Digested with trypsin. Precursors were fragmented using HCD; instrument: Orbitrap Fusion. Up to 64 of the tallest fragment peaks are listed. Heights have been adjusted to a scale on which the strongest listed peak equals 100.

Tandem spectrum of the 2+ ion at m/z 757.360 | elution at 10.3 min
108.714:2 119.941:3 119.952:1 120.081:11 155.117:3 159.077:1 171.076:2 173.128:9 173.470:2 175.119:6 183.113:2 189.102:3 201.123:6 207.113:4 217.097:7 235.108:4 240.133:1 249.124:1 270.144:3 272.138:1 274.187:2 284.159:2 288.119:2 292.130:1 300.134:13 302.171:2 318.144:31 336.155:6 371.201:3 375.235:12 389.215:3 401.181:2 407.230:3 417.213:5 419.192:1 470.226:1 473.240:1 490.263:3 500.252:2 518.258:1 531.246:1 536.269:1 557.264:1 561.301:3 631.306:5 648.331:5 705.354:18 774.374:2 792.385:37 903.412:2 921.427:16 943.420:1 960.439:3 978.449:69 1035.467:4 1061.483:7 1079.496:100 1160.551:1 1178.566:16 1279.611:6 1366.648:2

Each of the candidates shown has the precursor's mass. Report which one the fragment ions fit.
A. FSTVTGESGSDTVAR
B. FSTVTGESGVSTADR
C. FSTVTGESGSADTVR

Answer C: FSTVTGESGSADTVR.

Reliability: confident
Peak identities: y1 175.119 | y2 274.187 | y3 375.235 | y4 490.263 | y5 561.301 | y6 648.331 | y7 705.354 | y8 792.385 | y9 921.427 | y10 978.449 | y11 1079.496 | y12 1178.566 | y13 1279.611 | y14 1366.648 | b2 235.108 | b3 336.155 | b5 536.269 | y4-NH3 473.240 | y6-NH3 631.306 | y8-H2O 774.374 | y9-H2O 903.412 | y10-H2O 960.439 | y11-H2O 1061.483 | y11-H2O 2+ 531.246 | y12-H2O 1160.551 | b2-H2O 217.097 | b3-H2O 318.144 | b4-H2O 417.213 | b5-H2O 518.258 | a2 207.113 | internal-TG 159.077 | internal-TV-CO 173.128 | internal-TV-H2O 183.113 | internal-TV 201.123 | internal-TVT-H2O 284.159 | internal-TGE 288.119 | internal-TVT 302.171 | imm F 120.081